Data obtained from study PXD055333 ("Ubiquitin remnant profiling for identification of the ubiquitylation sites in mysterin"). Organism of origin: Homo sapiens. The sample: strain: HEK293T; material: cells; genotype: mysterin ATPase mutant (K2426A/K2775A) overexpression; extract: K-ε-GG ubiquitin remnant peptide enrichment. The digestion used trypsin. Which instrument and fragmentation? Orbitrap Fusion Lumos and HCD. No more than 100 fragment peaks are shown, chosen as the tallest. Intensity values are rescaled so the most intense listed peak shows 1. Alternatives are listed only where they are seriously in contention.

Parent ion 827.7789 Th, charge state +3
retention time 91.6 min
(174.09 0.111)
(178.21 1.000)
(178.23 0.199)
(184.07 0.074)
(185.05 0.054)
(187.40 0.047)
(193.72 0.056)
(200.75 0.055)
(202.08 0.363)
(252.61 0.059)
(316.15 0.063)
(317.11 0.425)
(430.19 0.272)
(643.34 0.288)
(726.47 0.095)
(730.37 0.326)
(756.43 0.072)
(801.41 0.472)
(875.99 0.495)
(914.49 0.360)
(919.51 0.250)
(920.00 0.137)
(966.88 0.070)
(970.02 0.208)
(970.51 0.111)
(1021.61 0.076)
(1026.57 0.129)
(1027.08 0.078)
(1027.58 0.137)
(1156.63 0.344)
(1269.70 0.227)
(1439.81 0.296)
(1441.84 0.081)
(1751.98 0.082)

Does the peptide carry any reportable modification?
Yes, as follows: a diglycine remnant of ubiquitin on K14.

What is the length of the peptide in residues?
The peptide is 22 residues long.

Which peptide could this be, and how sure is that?
NSDLLTSPDVGLLK(gg)LASPELER
Certainty: 0.99

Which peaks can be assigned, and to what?
174.09: a2 | 184.07: b2-H2O | 185.05: b2-NH3 | 202.08: b2 | 317.11: b3 | 430.19: b4 | 643.34: y5 | 730.37: y6 | 801.41: y7 | 875.99: y15 2+ | 914.49: y8 | 919.51: y16 2+ | 920.00: b17 2+ | 970.02: y17 2+ | 1026.57: y18 2+ | 1156.63: y9 | 1269.70: y10 | 1439.81: y12

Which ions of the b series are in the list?
b2, b3, b4 and b17.

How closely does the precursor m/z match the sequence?
Calc. m/z 827.7780, error +1.1 ppm.

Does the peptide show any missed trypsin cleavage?
Zero.

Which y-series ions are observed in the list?
y5, y6, y7, y8, y9, y10, y12, y15, y16, y17 and y18.